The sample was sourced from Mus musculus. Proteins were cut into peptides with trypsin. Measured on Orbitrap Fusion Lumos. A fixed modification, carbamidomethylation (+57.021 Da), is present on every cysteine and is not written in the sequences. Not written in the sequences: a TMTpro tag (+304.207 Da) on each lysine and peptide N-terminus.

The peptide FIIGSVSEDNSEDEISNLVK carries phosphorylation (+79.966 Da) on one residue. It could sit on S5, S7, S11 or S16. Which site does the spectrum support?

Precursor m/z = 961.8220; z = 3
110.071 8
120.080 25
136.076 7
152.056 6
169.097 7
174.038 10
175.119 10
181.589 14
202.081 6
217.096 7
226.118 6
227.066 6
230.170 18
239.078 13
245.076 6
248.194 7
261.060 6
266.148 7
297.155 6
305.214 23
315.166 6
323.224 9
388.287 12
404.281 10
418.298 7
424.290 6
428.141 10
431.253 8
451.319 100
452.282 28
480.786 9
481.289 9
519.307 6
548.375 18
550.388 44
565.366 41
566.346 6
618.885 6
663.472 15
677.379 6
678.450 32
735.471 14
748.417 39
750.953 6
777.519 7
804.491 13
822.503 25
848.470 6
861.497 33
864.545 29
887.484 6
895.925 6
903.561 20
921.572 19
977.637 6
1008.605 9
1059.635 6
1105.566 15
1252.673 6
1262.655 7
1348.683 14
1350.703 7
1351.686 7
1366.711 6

A fit to b7 at 1008.605, b9 at 1252.673 and b10 at 1366.711 is obtained with S11 and not with S7. Localization to S11 is in line with y5 at 864.545 and y6 at 977.637; localization to S16 is not. There is a fit between b5 at 822.503, b6 at 921.572 and b7 at 1008.605 and S11, and none between b5 at 822.503, b6 at 921.572 and b7 at 1008.605 and S5. Modification site S11, peptide FIIGSVSEDNS[Phospho]EDEISNLVK.

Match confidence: 98%
Peak assignments:
120.08  immonium F
202.08  int(SN)
227.07  int(ED-H2O)
245.08  int(ED)
297.16  int(ISN-H2O)
305.21  intact tag
315.17  int(ISN)
424.29  a1
451.32  y1
452.28  b1
550.39  y2
565.37  b2
663.47  y3
678.45  b3
735.47  b4
777.52  y4
804.49  b5-H2O
822.50  b5
864.55  y5
903.56  b6-H2O
921.57  b6
977.64  y6
1008.61  b7
1252.67  b9
1366.71  b10